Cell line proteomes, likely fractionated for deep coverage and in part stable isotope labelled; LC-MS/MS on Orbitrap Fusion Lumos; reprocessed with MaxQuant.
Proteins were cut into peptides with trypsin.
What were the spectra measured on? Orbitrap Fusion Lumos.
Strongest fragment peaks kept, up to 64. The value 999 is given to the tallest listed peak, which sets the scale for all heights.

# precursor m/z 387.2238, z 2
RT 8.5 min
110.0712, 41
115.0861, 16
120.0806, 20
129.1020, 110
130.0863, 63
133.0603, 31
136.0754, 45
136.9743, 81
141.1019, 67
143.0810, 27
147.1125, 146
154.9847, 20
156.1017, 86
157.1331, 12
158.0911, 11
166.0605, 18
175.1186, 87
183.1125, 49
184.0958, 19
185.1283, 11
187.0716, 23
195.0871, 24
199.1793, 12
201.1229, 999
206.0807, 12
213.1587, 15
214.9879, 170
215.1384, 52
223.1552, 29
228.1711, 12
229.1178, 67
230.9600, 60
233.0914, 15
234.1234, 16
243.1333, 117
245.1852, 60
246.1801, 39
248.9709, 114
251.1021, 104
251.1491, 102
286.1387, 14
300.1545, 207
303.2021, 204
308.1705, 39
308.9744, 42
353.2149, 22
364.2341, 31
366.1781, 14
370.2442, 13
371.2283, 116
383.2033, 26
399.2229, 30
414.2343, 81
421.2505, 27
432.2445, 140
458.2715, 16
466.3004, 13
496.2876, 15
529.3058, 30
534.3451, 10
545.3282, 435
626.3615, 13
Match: DILEGVK, probability 0.95
Elemental formula: C34H60N8O12
Theoretical neutral mass: 772.4331 Da
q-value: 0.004
Observed mass: 772.433 Da
Fragment annotation: 129.1020 is y1-H2O, 130.0863 is y1-NH3, 147.1125 is y1, 187.0716 is int(EG), 201.1229 is a2, 215.1384 is int(LE-CO), 228.1711 is y2-H2O, 229.1178 is b2, 243.1333 is int(LE), 246.1801 is y2, 286.1387 is int(EGV), 300.1545 is int(LEG), 303.2021 is y3, 399.2229 is int(LEGV), 414.2343 is y4-H2O, 432.2445 is y4, 545.3282 is y5